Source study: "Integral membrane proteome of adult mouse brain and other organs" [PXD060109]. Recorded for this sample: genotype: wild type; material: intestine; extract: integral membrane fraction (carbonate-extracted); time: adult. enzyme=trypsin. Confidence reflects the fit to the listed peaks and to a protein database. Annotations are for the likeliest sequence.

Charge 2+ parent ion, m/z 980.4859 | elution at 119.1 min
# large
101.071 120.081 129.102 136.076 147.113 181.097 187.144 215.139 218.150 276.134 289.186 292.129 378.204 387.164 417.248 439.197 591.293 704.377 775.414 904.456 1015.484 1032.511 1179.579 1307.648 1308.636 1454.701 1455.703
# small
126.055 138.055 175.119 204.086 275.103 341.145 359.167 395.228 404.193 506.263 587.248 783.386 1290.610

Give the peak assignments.
292.13,internal YQ
187.14,a2
136.08,immonium Y
215.14,b2
591.29,y5
1179.58,y10
775.41,y7
1032.51,y9
1455.70,y12 isotope
1454.70,y12
1307.65,y11
276.13,internal QF
904.46,y8
704.38,y6
147.11,y1
120.08,immonium F
289.19,y3
101.07,immonium Q
129.10,y1-H2O
1015.48,y9-NH3
378.20,b3
439.20,internal YQF
218.15,y2
417.25,y4
1290.61,y11-NH3
404.19,internal QFQ
506.26,b4
783.39,y13-NH3(2+)

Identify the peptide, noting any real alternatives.
TIYQFQFQEALC(+71.04)QAAK - good

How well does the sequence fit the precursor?
The calculated m/z comes out at 980.4853, for an error of +0.6 ppm.

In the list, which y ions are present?
y1, y2, y3, y4, y5, y6, y7, y8, y9, y10, y11 and y12.

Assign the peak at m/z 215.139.
Peak m/z 215.139 -> b2: the first 2 residues (TI), charge 1+.